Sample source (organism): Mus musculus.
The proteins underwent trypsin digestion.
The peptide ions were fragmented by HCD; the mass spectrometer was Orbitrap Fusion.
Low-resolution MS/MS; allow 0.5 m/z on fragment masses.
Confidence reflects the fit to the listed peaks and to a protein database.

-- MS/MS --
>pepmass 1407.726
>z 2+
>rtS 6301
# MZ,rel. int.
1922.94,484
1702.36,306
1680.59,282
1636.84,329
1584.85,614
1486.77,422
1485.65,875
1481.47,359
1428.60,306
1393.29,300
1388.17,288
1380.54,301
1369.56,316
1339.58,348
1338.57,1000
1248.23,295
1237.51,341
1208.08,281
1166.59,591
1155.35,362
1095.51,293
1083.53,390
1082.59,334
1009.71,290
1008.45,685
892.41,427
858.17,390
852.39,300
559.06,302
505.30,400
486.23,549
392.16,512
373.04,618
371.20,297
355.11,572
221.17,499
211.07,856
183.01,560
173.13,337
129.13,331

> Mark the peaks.
392.16: y4, 505.30: y5, 1008.45: y10, 1095.51: y11, 1166.59: y12, 1237.51: y13, 1338.57: y14, 1485.65: y15, 1584.85: y16, 1922.94: y19, 1083.53: y21²⁺, 373.04: b4, 486.23: b5, 892.41: b8, 129.13: y1-H2O, 355.11: b4-H2O, 1339.58: y14 isotope, 1486.77: y15 isotope

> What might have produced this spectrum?
SATLLYDQPLQVFTAASSSSELLSGTK
Match confidence: near certain